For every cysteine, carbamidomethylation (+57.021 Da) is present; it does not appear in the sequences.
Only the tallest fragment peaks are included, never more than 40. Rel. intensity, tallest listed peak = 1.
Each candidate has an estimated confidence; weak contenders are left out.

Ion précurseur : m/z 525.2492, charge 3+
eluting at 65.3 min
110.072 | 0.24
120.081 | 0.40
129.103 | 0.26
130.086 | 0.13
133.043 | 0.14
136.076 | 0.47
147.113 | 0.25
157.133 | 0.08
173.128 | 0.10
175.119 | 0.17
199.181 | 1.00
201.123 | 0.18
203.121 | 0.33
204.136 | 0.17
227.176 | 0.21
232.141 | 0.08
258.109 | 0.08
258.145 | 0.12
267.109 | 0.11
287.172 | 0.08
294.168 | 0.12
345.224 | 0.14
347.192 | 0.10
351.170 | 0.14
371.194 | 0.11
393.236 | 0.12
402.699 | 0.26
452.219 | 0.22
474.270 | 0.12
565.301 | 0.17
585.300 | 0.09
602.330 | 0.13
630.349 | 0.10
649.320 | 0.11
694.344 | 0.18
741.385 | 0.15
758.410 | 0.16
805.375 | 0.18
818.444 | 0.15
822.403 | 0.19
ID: KYEVEYCQELGR [secure]
Precursor error: +1.0 ppm
Share of listed intensity explained: 19%
Cleavages seen: 6 of 11
Protein: Spectrin beta chain (sma-1, G5EFW3)
Location: 1292-1303
Species: Caenorhabditis elegans
Order taken from the database: K1-E5, Y6-C7
Fragment annotation: 133.043 (C(cam) immonium); 136.076 (Y immonium); 175.119 (y1); 232.141 (y2); 345.224 (y3); 474.270 (y4); 585.300 (y5-NH3); 602.330 (y5); 649.320 (b5)
Apparently also in the isolation window: LIQELTM(+15.99)GK, charge 2, m/z 524.79; its peaks: 147.113 (y1); 204.136 (y2); 227.176 (b2); 351.170 (y3); 452.219 (y4); 565.301 (y5); 694.344 (y6); 822.403 (y7)

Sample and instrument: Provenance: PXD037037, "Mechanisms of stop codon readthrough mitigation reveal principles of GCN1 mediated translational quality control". The study's record names Caenorhabditis elegans and Homo sapiens. The sample was digested using trypsin. Mass spectrometer: Q Exactive HF. Fragmentation method: HCD.